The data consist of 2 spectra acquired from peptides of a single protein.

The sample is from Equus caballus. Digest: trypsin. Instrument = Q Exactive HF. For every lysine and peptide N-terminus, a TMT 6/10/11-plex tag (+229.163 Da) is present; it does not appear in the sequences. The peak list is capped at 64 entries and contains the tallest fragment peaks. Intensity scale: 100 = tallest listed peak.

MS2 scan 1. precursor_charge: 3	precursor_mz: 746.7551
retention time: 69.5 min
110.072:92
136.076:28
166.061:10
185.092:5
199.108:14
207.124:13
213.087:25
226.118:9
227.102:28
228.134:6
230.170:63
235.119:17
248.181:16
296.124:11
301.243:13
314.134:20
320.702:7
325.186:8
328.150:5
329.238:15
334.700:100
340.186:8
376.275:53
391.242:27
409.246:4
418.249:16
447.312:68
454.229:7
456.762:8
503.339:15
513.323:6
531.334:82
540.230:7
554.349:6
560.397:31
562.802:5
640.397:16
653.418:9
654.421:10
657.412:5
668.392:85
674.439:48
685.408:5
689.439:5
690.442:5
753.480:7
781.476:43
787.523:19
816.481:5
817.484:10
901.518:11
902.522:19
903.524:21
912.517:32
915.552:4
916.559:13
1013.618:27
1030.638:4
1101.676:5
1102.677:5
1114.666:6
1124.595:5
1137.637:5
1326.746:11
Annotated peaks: [(376.28, "y1"), (447.31, "y2"), (560.40, "y3"), (674.44, "y4"), (787.52, "y5"), (916.56, "y6"), (1013.62, "y7"), (1114.67, "y8"), (1326.75, "y10"), (418.25, "b2"), (531.33, "b3"), (668.39, "b4"), (334.70, "b4 2+"), (781.48, "b5"), (391.24, "b5 2+"), (912.52, "b6"), (456.76, "b6 2+"), (1124.60, "b8"), (562.80, "b8 2+"), (657.41, "y4-NH3"), (513.32, "b3-H2O"), (503.34, "a3"), (640.40, "a4"), (753.48, "a5"), (185.09, "int. PD-CO"), (199.11, "int. TP"), (213.09, "int. PD"), (227.10, "int. PE"), (228.13, "int. IN"), (296.12, "int. PDT-H2O"), (314.13, "int. PDT"), (328.15, "int. TPE"), (340.19, "int. PEI"), (454.23, "int. PEIN"), (540.23, "int. PDTPE"), (110.07, "imm. H"), (230.17, "cleaved tag")]
Top candidate: TSIHIMPDTPEINLAK, probability 99%

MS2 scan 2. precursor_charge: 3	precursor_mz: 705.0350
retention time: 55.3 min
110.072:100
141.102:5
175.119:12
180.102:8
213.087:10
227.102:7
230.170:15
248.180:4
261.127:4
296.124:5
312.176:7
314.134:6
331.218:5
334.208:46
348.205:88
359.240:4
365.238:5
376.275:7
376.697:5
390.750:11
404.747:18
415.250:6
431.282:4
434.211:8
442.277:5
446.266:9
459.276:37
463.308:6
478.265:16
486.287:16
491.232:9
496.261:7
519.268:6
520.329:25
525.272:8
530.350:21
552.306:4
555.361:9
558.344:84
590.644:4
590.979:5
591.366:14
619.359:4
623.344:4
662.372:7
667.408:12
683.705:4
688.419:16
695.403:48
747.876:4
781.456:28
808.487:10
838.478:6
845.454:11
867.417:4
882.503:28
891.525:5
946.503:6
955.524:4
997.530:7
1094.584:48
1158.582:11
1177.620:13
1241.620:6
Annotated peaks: [(175.12, "y1"), (359.24, "y3"), (619.36, "y5"), (845.45, "y7"), (946.50, "y8"), (1158.58, "y10"), (331.22, "b1"), (459.28, "b2"), (558.34, "b3"), (695.40, "b4"), (348.21, "b4 2+"), (808.49, "b5"), (404.75, "b5 2+"), (955.52, "b6"), (478.27, "b6 2+"), (747.88, "b11 2+"), (442.28, "y4-CH4SO"), (555.36, "y5-CH4SO"), (781.46, "y7-CH4SO"), (882.50, "y8-CH4SO"), (997.53, "y9-CH4SO"), (1094.58, "y10-CH4SO"), (1241.62, "y11-CH4SO"), (891.53, "b6-CH4SO"), (431.28, "a2"), (530.35, "a3"), (667.41, "a4"), (683.71, "parent-CH4SO 3+"), (213.09, "int. PD"), (227.10, "int. PE"), (261.13, "int. IM[Oxidation]"), (296.12, "int. PDT-H2O"), (314.13, "int. PDT"), (110.07, "imm. H"), (230.17, "cleaved tag")]
Top candidate: TQVHIM[Oxidation]PDTPEIM[Oxidation]LAR, probability 99%

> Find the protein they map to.
Nebulin (NEB, F6U1P4).